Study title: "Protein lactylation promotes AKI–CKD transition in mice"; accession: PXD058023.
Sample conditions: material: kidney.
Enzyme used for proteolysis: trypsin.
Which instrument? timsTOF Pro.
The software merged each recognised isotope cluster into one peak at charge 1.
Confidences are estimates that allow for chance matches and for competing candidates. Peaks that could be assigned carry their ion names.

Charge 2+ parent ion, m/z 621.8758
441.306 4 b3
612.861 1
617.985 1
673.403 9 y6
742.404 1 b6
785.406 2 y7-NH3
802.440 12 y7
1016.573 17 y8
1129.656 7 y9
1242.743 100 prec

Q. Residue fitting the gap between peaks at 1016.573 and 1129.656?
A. Observed 113.083, residue mass 113.084, matched to leucine or isoleucine (L/I).

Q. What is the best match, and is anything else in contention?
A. LIK[+86.0368]EGDVVKR [highly likely]